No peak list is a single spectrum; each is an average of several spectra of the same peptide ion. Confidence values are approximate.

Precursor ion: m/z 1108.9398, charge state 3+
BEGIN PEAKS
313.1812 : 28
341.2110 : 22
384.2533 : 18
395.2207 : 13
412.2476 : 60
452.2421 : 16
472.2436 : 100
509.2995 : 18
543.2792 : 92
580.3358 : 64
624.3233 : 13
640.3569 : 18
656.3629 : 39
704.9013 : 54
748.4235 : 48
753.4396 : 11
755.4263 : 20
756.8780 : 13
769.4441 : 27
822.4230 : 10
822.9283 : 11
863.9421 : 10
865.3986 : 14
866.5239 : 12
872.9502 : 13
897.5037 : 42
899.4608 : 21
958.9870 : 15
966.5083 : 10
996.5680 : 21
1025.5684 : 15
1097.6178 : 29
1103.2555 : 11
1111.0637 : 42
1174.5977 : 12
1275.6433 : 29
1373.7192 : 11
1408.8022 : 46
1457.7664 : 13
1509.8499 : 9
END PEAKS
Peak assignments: 313.1812 is internal-AVAA, 341.2110 is b4, 384.2533 is a5, 412.2476 is b5, 472.2436 is y4, 509.2995 is b6, 543.2792 is y5, 580.3358 is b7, 640.3569 is internal-PTLTVQ, 656.3629 is y6, 704.9013 is y13^2, 748.4235 is b9, 755.4263 is y14^2, 769.4441 is y7, 897.5037 is y8, 996.5680 is y9, 1025.5684 is y20^2, 1097.6178 is y10, 1103.2555 is precursor-17^3, 1174.5977 is b13, 1275.6433 is b14, 1408.8022 is y13, 1509.8499 is y14
Interpretation: VAVAAPAPAPEEATPTGLTATPTLTVQLLAPEAR
Conf.: high
Runners-up: none
Modifications: none
Order not fixed by the main ion series: V1-A4, P8-A9, P10-A13, P15-A20, P22-L24, P31-R34

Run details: Sample origin: Zea mays. Fragmentation = CID.